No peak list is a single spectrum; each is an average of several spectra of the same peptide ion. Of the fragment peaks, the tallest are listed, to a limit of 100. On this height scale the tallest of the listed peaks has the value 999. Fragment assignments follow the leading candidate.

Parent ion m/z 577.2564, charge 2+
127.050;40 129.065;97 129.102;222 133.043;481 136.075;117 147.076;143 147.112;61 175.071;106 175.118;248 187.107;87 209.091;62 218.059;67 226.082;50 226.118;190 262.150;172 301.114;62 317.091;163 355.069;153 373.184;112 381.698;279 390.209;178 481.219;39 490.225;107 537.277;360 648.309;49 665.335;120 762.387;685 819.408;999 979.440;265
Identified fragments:
175.12 → y1 +R
262.15 → y2 +S
390.21 → y3 +Q
537.28 → y4 +F
665.34 → y5 +Q
762.39 → y6 +P
381.70 → y6++
819.41 → y7 +G
979.44 → y8 +C[Carbamidomethyl]
490.23 → y8++
175.07 → b2 +SS
373.18 → y3-NH3
648.31 → y5-NH3
481.22 → y8-H2O++
317.09 → b3-H2O
147.08 → a2
218.06 → internal C[Carbamidomethyl]G
226.12 → internal PQ
133.04 → Imm-C(cam)
Putative IDs: {"SSC[Carbamidomethyl]GPQFQSR": 0.99}
Elemental formula: C46H72N16O17S | Share of listed intensity explained: 83% | Species: Homo sapiens | Residues whose order the peaks leave open: none

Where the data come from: The sample comes from Homo sapiens. Peptide fragmentation: HCD.